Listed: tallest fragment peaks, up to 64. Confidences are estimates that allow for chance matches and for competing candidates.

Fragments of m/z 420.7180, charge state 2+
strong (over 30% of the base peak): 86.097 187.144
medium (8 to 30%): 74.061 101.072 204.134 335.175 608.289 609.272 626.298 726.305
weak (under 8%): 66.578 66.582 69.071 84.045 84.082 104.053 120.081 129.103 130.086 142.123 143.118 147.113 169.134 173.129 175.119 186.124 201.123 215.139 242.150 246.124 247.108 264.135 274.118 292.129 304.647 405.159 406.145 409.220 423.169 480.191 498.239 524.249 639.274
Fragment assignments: 74.061 [a1]; 84.045 [imm. Q-NH3]; 84.082 [imm. K-NH3]; 86.097 [imm. L/I]; 101.072 [imm. Q]; 104.053 [imm. M]; 129.103 [y1-H2O]; 130.086 [y1-NH3]; 147.113 [y1]; 186.124 [y2-H2O]; 187.144 [a2]; 204.134 [y2]; 215.139 [b2]; 242.150 [internal-IQ]; 264.135 [internal-QY-CO]; 292.129 [internal-QY]; 335.175 [y3]; 423.169 [internal-QYM]; 480.191 [internal-QYMG]; 498.239 [y4]; 609.272 [y5-NH3]; 626.298 [y5]
Ranked matches:
* TIQYMGK (prob. 0.99)
Molecular formula: C37H61N9O11S; Calculated mass: 839.4211 Da; Mass error: +0.4 ppm; Bonds covered: 5 of 6; Residues the ladder does not order: T1-I2

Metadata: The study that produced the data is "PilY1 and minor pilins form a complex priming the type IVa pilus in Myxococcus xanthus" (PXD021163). Sample source (organism): Myxococcus xanthus DK 1622. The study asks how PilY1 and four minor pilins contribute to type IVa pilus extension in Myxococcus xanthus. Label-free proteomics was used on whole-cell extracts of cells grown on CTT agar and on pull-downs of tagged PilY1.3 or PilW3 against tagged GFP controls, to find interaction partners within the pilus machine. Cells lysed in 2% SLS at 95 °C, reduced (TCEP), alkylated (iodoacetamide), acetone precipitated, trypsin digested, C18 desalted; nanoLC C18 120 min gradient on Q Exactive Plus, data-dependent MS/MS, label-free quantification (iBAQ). The sample: strain: DK1622 derivative. The peptides result from digestion with trypsin.